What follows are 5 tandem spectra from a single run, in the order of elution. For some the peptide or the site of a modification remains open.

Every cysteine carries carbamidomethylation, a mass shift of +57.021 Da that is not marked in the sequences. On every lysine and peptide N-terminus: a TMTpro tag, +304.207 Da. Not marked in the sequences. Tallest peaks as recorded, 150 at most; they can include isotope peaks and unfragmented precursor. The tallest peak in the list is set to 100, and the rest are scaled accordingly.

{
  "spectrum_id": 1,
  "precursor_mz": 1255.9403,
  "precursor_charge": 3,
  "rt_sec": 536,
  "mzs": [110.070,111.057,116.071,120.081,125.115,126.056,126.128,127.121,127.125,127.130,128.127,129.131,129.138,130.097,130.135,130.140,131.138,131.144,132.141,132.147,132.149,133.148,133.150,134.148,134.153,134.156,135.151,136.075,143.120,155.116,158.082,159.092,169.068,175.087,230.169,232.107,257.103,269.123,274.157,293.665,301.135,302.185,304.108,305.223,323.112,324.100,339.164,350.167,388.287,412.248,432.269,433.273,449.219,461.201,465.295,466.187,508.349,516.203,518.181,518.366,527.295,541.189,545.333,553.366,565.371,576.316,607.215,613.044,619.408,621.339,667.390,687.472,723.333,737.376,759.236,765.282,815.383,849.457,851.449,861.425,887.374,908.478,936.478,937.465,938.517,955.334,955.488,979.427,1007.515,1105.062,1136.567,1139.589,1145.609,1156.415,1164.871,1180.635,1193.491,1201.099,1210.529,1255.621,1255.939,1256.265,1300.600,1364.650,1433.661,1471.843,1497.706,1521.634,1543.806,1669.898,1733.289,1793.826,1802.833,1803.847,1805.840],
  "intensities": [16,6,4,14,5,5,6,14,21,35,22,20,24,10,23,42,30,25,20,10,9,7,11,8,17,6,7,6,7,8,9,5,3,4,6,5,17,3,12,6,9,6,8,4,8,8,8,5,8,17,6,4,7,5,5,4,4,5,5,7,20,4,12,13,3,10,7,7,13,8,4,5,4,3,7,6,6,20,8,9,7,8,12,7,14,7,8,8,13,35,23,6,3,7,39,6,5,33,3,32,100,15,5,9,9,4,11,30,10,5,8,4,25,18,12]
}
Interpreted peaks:
y3 +DTK: 667.390
y4 2+ +R: 412.248
y5 +D: 938.517
y7 +EI: 1180.635
y11: 1669.898
y16 2+: 1136.567
y17 2+ +E: 1201.099
b3 +QGM: 621.339
b5 +DL: 849.457
b6 +S: 936.478
b7 +A: 1007.515
b10 +NQD: 1364.650
y13-NH3 2+: 955.488
a6: 908.478
immonium F: 120.081
tag reporter: 126.128
tag reporter: 127.121
tag reporter: 127.125
tag reporter: 127.130
tag reporter: 128.127
tag reporter: 129.131
tag reporter: 129.138
tag reporter: 130.135
tag reporter: 130.140
tag reporter: 131.138
tag reporter: 131.144
tag reporter: 132.141
tag reporter: 132.147
tag reporter: 132.149
tag reporter: 133.148
tag reporter: 133.150
tag reporter: 134.148
tag reporter: 134.153
tag reporter: 134.156
tag reporter: 135.151
Putative peptide: QGMDLSANQDEETDQETFQLEIDRDTK at M+1, medium, 75%

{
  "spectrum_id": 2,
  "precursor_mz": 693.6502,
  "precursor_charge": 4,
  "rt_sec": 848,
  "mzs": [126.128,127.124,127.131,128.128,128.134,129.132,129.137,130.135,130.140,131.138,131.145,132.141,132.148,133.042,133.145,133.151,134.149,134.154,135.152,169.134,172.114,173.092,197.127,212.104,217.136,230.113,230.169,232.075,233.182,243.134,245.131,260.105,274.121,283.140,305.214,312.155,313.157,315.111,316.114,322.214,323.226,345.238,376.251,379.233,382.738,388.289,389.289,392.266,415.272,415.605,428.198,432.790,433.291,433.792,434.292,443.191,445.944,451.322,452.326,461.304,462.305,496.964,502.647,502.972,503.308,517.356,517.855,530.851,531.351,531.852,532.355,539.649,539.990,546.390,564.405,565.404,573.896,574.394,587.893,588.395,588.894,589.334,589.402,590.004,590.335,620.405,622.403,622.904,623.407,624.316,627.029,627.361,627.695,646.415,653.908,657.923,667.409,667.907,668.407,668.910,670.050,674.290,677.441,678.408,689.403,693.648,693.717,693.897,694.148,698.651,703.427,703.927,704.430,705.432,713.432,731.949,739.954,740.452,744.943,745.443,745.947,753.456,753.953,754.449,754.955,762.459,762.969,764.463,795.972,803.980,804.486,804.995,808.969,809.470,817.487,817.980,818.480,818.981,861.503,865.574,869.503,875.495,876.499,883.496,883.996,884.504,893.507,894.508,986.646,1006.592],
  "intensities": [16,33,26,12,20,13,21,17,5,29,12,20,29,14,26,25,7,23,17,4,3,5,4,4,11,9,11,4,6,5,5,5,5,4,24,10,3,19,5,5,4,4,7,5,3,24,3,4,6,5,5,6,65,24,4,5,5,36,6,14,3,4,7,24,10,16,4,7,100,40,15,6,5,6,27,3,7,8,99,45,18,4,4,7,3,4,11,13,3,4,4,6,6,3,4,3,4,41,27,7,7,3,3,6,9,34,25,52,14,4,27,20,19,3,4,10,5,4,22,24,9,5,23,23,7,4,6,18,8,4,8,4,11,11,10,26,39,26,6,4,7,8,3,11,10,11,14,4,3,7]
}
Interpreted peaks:
y1 +K: 451.322
y2 +I: 564.405
y4 +S[Dehydrated]M: 764.463
y4 2+: 382.738
y5 +E: 893.507
y6 +L: 1006.592
b1 +A: 376.251
b3 +GK: 865.574
b3 2+: 433.291
b5 2+ +PV: 531.351
b6 2+ +I: 587.893
b7 2+ +C: 667.907
b8 2+ +A: 703.427
b9 2+ +T: 753.953
b10 2+ +Q: 817.980
b11 2+ +M: 883.496
y2-H2O: 546.390
y5-H2O: 875.495
b9-H2O 2+: 744.943
b9-NH3 2+: 745.443
b10-H2O 2+: 808.969
parent 4+: 693.648
PV-CO internal: 169.134
AT internal: 173.092
PV internal: 197.127
TQ-H2O internal: 212.104
ML-CO internal: 217.136
TQ internal: 230.113
CA internal: 232.075
LE internal: 243.134
ML internal: 245.131
QM internal: 260.105
IC internal: 274.121
LES[Dehydrated] internal: 312.155
immonium C(cam): 133.042
whole tag: 305.214
tag reporter: 126.128
tag reporter: 127.124
tag reporter: 127.131
tag reporter: 128.128
tag reporter: 128.134
tag reporter: 129.132
tag reporter: 129.137
tag reporter: 130.135
tag reporter: 130.140
tag reporter: 131.138
tag reporter: 131.145
tag reporter: 132.141
tag reporter: 132.148
tag reporter: 133.145
tag reporter: 133.151
tag reporter: 134.149
tag reporter: 134.154
tag reporter: 135.152
LES[Dehydrated] internal iso1: 313.157
b3 2+ iso1: 433.792
b3 2+ iso2: 434.292
y1 iso1: 452.326
b5 2+ iso1: 531.852
b5 2+ iso2: 532.355
y2 iso1: 565.404
b6 2+ iso1: 588.395
b6 2+ iso2: 588.894
b7 2+ iso1: 668.407
b7 2+ iso2: 668.910
parent 4+ iso1: 693.897
parent 4+ iso2: 694.148
b8 2+ iso1: 703.927
b8 2+ iso2: 704.430
b9-NH3 2+ iso1: 745.947
b9 2+ iso1: 754.449
b9 2+ iso2: 754.955
b10-H2O 2+ iso1: 809.470
b10 2+ iso1: 818.480
b10 2+ iso2: 818.981
y5-H2O iso1: 876.499
b11 2+ iso1: 883.996
b11 2+ iso2: 884.504
y5 iso1: 894.508
Putative peptide: AGKPVICATQMLES[Dehydrated]MIK, medium, 80%

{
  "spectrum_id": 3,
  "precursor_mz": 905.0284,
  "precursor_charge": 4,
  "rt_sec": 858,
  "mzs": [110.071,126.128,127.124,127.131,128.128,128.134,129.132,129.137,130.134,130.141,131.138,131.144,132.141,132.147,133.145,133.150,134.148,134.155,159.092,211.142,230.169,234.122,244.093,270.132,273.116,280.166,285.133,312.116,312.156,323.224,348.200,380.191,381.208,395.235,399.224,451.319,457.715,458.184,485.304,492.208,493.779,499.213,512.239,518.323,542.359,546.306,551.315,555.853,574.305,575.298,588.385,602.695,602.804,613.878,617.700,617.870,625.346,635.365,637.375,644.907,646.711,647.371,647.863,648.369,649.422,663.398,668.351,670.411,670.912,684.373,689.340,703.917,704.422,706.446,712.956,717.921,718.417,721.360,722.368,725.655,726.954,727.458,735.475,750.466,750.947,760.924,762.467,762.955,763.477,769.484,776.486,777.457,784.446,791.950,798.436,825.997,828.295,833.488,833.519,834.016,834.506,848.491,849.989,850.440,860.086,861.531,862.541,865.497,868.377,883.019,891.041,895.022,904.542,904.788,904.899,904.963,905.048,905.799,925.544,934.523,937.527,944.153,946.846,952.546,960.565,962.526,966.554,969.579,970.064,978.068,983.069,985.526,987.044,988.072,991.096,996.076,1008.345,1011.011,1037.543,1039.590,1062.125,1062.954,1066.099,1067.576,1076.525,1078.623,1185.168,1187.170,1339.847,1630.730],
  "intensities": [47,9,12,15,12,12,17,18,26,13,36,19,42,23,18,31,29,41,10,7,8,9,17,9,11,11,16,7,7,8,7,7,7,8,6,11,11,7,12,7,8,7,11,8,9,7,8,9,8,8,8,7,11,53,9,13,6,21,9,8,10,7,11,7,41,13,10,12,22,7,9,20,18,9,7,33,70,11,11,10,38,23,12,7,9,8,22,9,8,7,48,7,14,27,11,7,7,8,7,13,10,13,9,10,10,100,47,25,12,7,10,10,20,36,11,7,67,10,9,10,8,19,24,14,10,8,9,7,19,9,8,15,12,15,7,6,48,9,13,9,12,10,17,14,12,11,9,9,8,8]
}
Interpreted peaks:
y1 +K: 451.319
y3 +PT: 649.422
y4 +T: 750.466
y5 +D: 865.497
y9 2+: 647.863
b6 2+: 613.878
b7 +I: 1339.847
b7 2+: 670.411
b8 2+ +L: 726.954
b9 2+ +V: 776.486
b10 2+ +N[Deamidated]: 834.016
b11 2+ +N: 891.041
b13 2+ +AS: 970.064
b15 2+ +AI: 1062.125
y6-H2O: 960.565
y20-H2O 2+: 1187.170
GIDI internal: 399.224
tag reporter: 126.128
tag reporter: 127.124
tag reporter: 127.131
tag reporter: 128.128
tag reporter: 128.134
tag reporter: 129.132
tag reporter: 129.137
tag reporter: 130.134
tag reporter: 130.141
tag reporter: 131.138
tag reporter: 131.144
tag reporter: 132.141
tag reporter: 132.147
tag reporter: 133.145
tag reporter: 133.150
tag reporter: 134.148
tag reporter: 134.155
y9 2+ iso1: 648.369
b8 2+ iso1: 727.458
Putative peptide: KFGGIDILVN[Deamidated]NASAISLTNTLDTPTK, very low, 35%; else KFGGIDILVNN[Deamidated]ASAISLTNTLDTPTK, very low, 30%

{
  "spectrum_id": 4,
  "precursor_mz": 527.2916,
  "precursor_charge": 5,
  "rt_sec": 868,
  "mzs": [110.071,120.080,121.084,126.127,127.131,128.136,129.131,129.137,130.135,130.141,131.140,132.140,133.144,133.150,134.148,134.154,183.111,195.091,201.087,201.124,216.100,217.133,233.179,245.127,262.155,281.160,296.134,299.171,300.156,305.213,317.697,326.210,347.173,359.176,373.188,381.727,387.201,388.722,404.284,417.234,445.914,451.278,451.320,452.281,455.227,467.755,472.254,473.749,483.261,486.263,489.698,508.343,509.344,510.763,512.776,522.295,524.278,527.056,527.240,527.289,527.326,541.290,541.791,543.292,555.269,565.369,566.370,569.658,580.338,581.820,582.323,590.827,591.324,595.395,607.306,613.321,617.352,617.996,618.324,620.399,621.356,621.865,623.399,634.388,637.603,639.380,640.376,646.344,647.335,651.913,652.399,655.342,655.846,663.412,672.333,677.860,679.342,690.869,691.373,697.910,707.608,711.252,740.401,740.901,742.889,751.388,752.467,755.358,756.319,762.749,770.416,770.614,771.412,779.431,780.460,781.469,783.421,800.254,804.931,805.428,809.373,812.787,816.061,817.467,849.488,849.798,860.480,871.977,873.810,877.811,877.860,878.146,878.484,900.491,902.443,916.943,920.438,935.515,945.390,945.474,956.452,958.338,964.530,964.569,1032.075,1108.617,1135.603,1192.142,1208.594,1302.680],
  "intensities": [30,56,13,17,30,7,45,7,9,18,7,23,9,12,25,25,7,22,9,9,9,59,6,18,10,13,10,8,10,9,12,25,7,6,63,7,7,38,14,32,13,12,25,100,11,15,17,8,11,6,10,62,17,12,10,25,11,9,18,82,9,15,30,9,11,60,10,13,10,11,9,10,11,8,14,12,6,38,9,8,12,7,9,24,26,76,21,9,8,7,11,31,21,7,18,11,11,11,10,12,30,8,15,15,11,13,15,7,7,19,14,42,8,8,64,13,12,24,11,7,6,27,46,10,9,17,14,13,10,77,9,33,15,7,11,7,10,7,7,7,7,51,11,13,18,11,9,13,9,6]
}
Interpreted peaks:
y1 +K: 451.320
y2 +G: 508.343
y3 +M: 639.380
y4 2+ +H: 388.722
y5 2+ +G: 417.234
y6 2+ +T: 467.755
y7 2+ +F: 541.290
y8 2+ +V: 590.827
y9 2+ +E: 655.342
y10 2+ +A: 690.869
y11 2+ +V: 740.401
y14 3+ +PFQ: 617.996
b1 +F: 452.281
b2 +L: 565.369
b3 +S: 652.399
b4 +Q: 780.460
y8-H2O 2+: 581.820
y9-H2O 2+: 646.344
b3-H2O: 634.388
b5-NH3: 860.480
b7-NH3: 1135.603
a4: 752.467
parent 3+: 877.811
TGH internal: 296.134
QVA internal: 299.171
VAE internal: 300.156
QPF internal: 373.188
PFQV internal: 472.254
PFQVA internal: 543.292
PFQVAE internal: 672.333
immonium H: 110.071
immonium F: 120.080
whole tag: 305.213
tag reporter: 126.127
tag reporter: 127.131
tag reporter: 128.136
tag reporter: 129.131
tag reporter: 129.137
tag reporter: 130.135
tag reporter: 130.141
tag reporter: 131.140
tag reporter: 132.140
tag reporter: 133.144
tag reporter: 133.150
tag reporter: 134.148
tag reporter: 134.154
immonium F iso1: 121.084
y2 iso1: 509.344
y7 2+ iso1: 541.791
b2 iso1: 566.370
y8-H2O 2+ iso1: 582.323
y8 2+ iso1: 591.324
y9 2+ iso1: 655.846
y10 2+ iso1: 691.373
y11 2+ iso1: 740.901
b4 iso1: 781.469
parent 3+ iso1: 878.146
parent 3+ iso2: 878.484
Putative peptide: FLSQPFQVAEVFTGHMGK at M+1, high, 99%
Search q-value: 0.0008 | Protein match: ATP synthase F(1) complex subunit beta, mitochondrial (ATP5F1B, P06576)

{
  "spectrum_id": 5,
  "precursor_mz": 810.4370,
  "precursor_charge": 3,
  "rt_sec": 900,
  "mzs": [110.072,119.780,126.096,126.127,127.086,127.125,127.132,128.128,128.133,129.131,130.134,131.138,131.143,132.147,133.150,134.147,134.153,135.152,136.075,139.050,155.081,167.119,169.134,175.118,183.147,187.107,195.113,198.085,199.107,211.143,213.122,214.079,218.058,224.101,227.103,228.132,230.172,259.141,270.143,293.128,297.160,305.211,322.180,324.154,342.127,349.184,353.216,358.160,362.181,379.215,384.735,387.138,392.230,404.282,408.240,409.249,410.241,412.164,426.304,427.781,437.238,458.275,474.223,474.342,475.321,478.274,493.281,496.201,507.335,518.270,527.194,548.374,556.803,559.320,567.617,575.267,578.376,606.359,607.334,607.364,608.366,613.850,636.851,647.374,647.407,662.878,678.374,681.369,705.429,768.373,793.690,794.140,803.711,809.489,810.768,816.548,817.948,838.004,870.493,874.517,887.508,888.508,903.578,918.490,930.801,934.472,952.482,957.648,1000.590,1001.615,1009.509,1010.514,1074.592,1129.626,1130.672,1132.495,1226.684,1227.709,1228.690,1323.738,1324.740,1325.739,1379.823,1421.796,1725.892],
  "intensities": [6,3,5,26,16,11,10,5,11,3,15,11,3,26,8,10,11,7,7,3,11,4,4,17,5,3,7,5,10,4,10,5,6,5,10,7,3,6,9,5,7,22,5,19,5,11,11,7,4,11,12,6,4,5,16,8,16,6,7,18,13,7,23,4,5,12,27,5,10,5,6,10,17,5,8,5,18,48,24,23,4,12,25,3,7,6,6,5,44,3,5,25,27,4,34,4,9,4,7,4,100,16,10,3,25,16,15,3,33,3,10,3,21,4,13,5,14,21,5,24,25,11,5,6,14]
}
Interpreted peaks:
y1 +R: 175.118
y4 +VFG: 478.274
y8: 887.508
y9 +L: 1000.590
y10 +E: 1129.626
y11 +P: 1226.684
y11 2+: 613.850
y12 +P: 1323.738
b2 +MG: 493.281
b3 +L: 606.359
b4 +V: 705.429
b6 +SC: 952.482
b7 +G: 1009.509
y3-NH3: 362.181
y8-NH3: 870.493
y10-NH3 2+: 556.803
b6-H2O: 934.472
PPE internal: 324.154
GPPP internal: 349.184
PLAQ internal: 410.241
CGPP internal: 412.164
PPEL internal: 437.238
PPELPL internal: 647.374
whole tag: 305.211
tag reporter: 126.127
tag reporter: 127.125
tag reporter: 127.132
tag reporter: 128.128
tag reporter: 128.133
tag reporter: 129.131
tag reporter: 130.134
tag reporter: 131.138
tag reporter: 131.143
tag reporter: 132.147
tag reporter: 133.150
tag reporter: 134.147
tag reporter: 134.153
tag reporter: 135.152
b3 iso1: 607.364
b3 iso2: 608.366
y8 iso1: 888.508
b7 iso1: 1010.514
y12 iso1: 1324.740
y12 iso2: 1325.739
Putative peptide: MGLVSCGPPPELPLAQVFGR, high, 99%
Mass error: -1.6 ppm | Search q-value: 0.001 | Protein match: Brevican core protein (BCAN, Q96GW7)

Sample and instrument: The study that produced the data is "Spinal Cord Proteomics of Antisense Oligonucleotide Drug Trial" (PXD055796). The material is from Homo sapiens. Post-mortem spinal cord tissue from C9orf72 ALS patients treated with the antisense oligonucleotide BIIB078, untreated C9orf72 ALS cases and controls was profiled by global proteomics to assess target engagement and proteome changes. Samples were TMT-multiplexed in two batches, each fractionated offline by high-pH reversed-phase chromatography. Experimental condition: run type: fraction series; material: spinal cord tissue; extract: high-pH reversed-phase peptide fraction; fraction: 43. Protein cleavage by trypsin. How were the spectra acquired? On Orbitrap Astral, using HCD.